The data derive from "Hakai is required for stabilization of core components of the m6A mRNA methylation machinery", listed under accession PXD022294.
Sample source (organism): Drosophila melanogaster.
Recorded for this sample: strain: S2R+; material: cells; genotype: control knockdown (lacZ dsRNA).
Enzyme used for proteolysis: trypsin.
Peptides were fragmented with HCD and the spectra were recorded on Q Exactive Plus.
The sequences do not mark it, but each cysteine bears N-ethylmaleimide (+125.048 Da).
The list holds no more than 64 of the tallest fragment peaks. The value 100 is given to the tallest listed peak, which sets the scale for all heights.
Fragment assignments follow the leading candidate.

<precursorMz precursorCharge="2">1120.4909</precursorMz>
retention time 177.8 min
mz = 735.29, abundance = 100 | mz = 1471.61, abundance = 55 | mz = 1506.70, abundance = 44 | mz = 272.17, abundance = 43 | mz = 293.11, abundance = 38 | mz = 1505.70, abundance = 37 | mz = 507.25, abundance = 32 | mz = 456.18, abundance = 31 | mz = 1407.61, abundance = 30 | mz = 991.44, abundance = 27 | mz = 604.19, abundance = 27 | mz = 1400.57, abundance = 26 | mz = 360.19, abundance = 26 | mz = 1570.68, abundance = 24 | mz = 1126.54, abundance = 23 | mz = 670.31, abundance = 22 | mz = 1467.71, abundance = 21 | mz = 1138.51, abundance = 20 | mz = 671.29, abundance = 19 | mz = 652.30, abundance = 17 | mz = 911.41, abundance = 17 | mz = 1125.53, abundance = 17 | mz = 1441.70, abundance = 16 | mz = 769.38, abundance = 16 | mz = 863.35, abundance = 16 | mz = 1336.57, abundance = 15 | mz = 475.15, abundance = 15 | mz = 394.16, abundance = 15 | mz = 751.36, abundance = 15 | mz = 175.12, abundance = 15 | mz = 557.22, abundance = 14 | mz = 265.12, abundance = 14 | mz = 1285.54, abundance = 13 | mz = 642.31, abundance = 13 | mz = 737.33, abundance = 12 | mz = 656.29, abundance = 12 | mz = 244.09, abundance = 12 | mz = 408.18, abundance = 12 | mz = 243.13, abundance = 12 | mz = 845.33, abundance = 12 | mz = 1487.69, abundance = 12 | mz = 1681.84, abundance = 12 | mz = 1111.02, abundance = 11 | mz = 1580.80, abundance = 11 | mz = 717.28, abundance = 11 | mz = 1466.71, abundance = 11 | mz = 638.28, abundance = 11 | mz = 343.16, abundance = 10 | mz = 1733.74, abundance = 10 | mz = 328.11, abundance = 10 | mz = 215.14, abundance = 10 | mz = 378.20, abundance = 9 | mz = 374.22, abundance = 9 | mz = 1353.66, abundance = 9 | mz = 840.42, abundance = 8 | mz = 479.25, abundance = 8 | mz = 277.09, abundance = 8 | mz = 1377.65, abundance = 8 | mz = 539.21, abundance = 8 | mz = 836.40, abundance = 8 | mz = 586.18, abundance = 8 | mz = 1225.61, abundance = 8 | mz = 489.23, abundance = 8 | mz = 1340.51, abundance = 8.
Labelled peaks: {"y3 +M(ox)EL": 408.18, "y6 +PDD": 735.29, "y7 +Q": 863.35, "y8 +K": 991.44, "y9 +F": 1138.51, "y10 +M(ox)": 1285.54, "y11 +D": 1400.57, "y12 +A": 1471.61, "y13 +V": 1570.68, "y14 +Y": 1733.74, "b2 +LT": 215.14, "b3 +Y": 378.20, "b4 +E": 507.25, "b5 +Y": 670.31, "b6 +V": 769.38, "b7 +A": 840.42, "b11": 1377.65, "b12 +Q": 1505.70, "y2-H2O": 243.13, "y6-CH4SO": 671.29, "y6-H2O": 717.28, "y7-H2O": 845.33, "y11-CH4SO": 1336.57, "y12-CH4SO": 1407.61, "b3-H2O": 360.19, "b4-H2O": 489.23, "b5-H2O": 652.30, "b6-H2O": 751.36, "b12-CH4SO": 1441.70, "b12-H2O": 1487.69, "a4": 479.25, "a5": 642.31, "internal-TY": 265.12, "internal-M(ox)E": 277.09, "internal-YE": 293.11, "internal-PDD": 328.11, "internal-TYE": 394.16, "internal-YEY": 456.18, "internal-PDDM(ox)": 475.15, "internal-TYEY": 557.22, "internal-PDDM(ox)E": 604.19, "b12 13C": 1506.70}
Candidate peptides:
* LTYEYVADM(ox)FKQPDDM(ox)EL (very strong)
Modified residues: oxidation on M9 and oxidation on M16
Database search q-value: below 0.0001